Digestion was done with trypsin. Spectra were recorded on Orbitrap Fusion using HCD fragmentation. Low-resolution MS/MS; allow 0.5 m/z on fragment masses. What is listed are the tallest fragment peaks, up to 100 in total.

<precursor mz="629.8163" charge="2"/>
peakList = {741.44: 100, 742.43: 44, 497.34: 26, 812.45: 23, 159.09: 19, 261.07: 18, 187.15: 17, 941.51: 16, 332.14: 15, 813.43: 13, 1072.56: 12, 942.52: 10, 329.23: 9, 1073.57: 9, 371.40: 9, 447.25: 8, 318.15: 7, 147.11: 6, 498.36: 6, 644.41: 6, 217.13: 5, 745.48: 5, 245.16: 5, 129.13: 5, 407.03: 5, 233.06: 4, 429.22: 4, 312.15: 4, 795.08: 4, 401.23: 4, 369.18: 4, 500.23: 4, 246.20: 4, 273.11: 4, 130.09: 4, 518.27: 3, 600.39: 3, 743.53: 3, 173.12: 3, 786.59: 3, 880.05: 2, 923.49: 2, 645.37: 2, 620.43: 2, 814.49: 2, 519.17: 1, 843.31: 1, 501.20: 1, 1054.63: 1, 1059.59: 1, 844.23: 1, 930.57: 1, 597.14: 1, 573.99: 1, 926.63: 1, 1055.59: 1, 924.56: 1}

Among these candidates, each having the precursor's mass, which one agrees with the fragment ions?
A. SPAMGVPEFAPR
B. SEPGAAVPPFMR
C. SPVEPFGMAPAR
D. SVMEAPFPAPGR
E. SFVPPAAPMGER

Select D (SVMEAPFPAPGR). Matched b and y ions stand at 0 for A, 2 for B, 1 for C, 14 for D and 0 for E.

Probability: 0.99
Ions assigned:
329.23 y3
497.34 y5
644.41 y6
741.44 y7
371.40 y7++
812.45 y8
941.51 y9
1072.56 y10
187.15 b2
318.15 b3
447.25 b4
518.27 b5
930.57 b9
312.15 y3-NH3
923.49 y9-H2O
429.22 b4-H2O
500.23 b5-H2O
159.09 a2
498.36 y5 M+1
501.20 b5-H2O M+1
519.17 b5 M+1
645.37 y6 M+1
742.43 y7 M+1
813.43 y8 M+1
942.52 y9 M+1
1073.57 y10 M+1